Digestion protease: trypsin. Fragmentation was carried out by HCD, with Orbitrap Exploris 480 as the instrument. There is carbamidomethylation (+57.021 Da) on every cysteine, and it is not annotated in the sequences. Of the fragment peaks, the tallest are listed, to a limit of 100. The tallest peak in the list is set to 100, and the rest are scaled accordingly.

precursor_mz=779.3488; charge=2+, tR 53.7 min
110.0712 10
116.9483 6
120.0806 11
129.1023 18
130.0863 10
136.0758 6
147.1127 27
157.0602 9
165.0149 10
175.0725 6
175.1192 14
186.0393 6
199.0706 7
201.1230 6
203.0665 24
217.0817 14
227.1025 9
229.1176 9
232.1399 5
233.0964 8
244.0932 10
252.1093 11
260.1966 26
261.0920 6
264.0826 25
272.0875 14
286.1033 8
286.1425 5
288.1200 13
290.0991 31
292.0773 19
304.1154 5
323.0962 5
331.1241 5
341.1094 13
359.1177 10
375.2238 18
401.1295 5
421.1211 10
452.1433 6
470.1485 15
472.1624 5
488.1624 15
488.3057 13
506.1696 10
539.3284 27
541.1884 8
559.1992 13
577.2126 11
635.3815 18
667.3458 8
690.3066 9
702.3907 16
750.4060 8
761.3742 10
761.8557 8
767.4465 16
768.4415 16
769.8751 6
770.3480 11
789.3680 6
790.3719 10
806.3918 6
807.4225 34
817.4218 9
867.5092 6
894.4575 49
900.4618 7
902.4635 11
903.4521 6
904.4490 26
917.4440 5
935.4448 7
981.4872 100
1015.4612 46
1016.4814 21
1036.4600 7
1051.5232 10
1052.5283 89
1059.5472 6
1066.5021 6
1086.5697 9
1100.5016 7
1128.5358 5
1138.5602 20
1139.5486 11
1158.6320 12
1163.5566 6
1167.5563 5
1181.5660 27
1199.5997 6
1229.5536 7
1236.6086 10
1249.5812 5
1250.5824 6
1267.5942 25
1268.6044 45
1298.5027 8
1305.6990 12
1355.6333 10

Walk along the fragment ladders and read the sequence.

With m/z 779.3488 and charge 2+, the precursor has a neutral mass of 1556.683 Da.

For the y series, read from the C-terminus and start from water plus a proton (19.018):
y1 147.1127: +128.0949 = K
y2 260.1966: +113.0839 = L/I
y3 375.2238: +115.0272 = D
y4 488.3057: +113.0819 = L/I
y5 635.3815: +147.0758 = F
y6 750.4060: +115.0245 = D
y7 807.4225: +57.0165 = G
y8 894.4575: +87.0350 = S
y9 981.4872: +87.0297 = S
y10 1052.5283: +71.0411 = A
y11 1181.5660: +129.0377 = E
y12 1268.6044: +87.0384 = S
y13 1355.6333: +87.0289 = S
Last y ion to MH+: 202.06 = a gap that may be D + S (this step gives no order)

Reading the b ions from the N-terminus, with a proton (1.007) as the start:
b2 203.0665: +202.0592 = a gap that may be A + M, or D + S (this step gives no order)
b3 290.0991: +87.0326 = S
b5 506.1696: +216.0705 = a gap that may be D + T, or E + S (this step gives no order)
b6 577.2126: +71.0430 = A
b? 1298.5027: +721.2901 = an unassigned stretch
Step from the final b ion to the whole peptide (MH+ - H2O): 241.18 = a gap that may be K + L/I (this step gives no order)

What the steps support is [gap 202.0592]SSEASSGDFLDLK; they leave the rest open. Each L may be isoleucine.

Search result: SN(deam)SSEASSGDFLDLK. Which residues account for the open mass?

SN(deam) weighs 202.059, for the gap of 202.0592.
Its calculated mass is 1556.684 Da, and the precursor gives 1556.683.

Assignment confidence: 0.85
Fragment matches:
ion	m/z
y9	981.4872
y10	1052.5283
y8	894.4575
y12	1268.6044
y7	807.4225
b3	290.0991
y11	1181.5660
y1	147.1127
y2	260.1966
b2	203.0665
y1-H2O	129.1023
y3	375.2238
y5	635.3815
b5-H2O	488.1624
int SE	217.0817
b3-H2O	272.0875
b6-H2O	559.1992
y4	488.3057
int SEA	288.1200
precursor-H2O^2+	770.3480
imm. F	120.0806
b6	577.2126
y13	1355.6333
b5	506.1696
y1-NH3	130.0863
b4-H2O	359.1177
int LD	229.1176
y6	750.4060
b13	1298.5027
int SSE-H2O	286.1033
int SE-H2O	199.0706
y11-H2O	1163.5566
int LD-CO	201.1230
y12-H2O	1250.5824
b2-NH3	186.0393
a2	175.0725
int SSE	304.1154